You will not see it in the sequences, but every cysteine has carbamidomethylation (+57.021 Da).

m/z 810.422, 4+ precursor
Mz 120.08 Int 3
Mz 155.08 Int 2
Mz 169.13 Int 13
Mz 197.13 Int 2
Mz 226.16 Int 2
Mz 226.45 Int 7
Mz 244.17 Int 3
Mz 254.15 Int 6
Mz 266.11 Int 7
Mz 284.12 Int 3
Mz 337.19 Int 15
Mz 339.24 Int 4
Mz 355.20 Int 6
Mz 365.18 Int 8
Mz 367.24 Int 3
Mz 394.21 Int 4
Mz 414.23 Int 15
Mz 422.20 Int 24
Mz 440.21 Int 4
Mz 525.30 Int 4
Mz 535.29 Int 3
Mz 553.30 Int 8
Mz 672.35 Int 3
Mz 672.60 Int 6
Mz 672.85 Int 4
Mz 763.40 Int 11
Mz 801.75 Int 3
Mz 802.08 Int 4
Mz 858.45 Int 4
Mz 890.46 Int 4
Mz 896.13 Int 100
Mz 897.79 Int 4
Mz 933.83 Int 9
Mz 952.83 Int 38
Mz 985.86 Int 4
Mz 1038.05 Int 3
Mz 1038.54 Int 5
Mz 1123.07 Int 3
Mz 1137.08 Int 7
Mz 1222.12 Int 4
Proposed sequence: EGPVGLP[Oxidation]GIDGRPGPIGPAGARGEP[Oxidation]GNIGFP[Oxidation]GPK - doubtful, 15% or EGPVGLP[Oxidation]GIDGRP[Oxidation]GPIGPAGARGEPGNIGFP[Oxidation]GPK - doubtful, 15% or EGPVGLPGIDGRP[Oxidation]GPIGPAGARGEP[Oxidation]GNIGFP[Oxidation]GPK - doubtful, 5%
Localization is not certain.
Observed mass: 3237.659 Da
Ion assignments (top candidate): 120.08 = Imm-F, 155.08 = GP internal, 169.13 = PV-CO internal, 197.13 = PV internal, 226.16 = y2-H2O, 244.17 = y2, 254.15 = GPV internal, 266.11 = b3-H2O, 284.12 = b3, 365.18 = b4-H2O, 367.24 = PVGL internal, 414.23 = y4, 422.20 = b5-H2O, 440.21 = b5, 525.30 = a6, 535.29 = b6-H2O, 553.30 = b6, 763.40 = y24^3, 801.75 = y25^3, 858.45 = y27^3, 896.13 = y28^3, 933.83 = y29^3, 952.83 = y30^3, 985.86 = y31^3

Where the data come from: The sample originates from Homo sapiens. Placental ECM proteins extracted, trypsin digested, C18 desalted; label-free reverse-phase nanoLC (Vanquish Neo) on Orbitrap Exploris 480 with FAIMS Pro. Sample conditions: material: decellularized placental extracellular matrix. Digest: trypsin. The measurements were made on Orbitrap Exploris 480.